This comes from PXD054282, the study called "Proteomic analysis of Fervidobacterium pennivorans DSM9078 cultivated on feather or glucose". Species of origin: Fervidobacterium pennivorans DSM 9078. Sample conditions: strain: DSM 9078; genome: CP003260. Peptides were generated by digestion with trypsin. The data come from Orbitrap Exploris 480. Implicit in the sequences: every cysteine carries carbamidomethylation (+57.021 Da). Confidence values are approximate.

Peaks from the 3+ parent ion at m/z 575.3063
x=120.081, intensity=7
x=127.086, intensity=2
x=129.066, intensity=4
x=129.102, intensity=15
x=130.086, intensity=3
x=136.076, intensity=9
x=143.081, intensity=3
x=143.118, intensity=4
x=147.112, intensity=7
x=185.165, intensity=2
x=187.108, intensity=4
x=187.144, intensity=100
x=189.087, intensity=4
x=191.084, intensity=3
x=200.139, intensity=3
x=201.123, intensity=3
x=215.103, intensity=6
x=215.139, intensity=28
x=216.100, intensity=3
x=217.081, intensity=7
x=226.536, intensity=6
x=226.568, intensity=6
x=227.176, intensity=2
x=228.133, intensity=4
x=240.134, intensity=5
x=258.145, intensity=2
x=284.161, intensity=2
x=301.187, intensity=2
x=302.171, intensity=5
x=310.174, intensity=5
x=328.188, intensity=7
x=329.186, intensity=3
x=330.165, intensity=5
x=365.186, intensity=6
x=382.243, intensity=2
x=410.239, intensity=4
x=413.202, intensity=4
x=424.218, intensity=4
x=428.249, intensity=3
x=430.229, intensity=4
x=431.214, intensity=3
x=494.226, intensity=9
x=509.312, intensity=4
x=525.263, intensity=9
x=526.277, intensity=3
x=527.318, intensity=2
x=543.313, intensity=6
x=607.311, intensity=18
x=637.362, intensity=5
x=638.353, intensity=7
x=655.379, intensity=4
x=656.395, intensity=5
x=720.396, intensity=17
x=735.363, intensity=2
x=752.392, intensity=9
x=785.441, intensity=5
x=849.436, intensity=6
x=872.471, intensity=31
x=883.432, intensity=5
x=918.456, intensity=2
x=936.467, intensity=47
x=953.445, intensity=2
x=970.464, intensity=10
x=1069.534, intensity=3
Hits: {"EKGIVQVSMNLTNYK": "firm, 99%"}
Mods: none; Chemical formula: C75H126N20O24S; Precursor error: -0.2 ppm; Intensity explained: 24%; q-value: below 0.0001; From protein: glutamate formimidoyltransferase (Ferpe_1011, H9UC77); Location: 222-236; Taxon: Fervidobacterium pennivorans
Ions assigned: 129.102: y1-H2O, 130.086: y1-NH3, 136.076: Imm-Y, 147.112: y1, 240.134: b2-H2O, 258.145: b2, 310.174: y2, 328.188: b6^2+, 410.239: b4-H2O, 424.218: y3, 428.249: b4, 509.312: b5-H2O, 525.263: y4, 527.318: b5, 637.362: b6-H2O, 638.353: y5, 655.379: b6, 735.363: y6-NH3, 752.392: y6, 883.432: y7, 953.445: y8-NH3, 970.464: y8, 1069.534: y9
Further peaks fit a co-eluting peptide: TLSEIIEM[Oxidation]AK (2+, m/z 575.80): 215.139: b2, 302.171: b3, 365.186: y3, 431.214: b4, 494.226: y4, 607.311: y5, 720.396: y6, 849.436: y7, 936.467: y8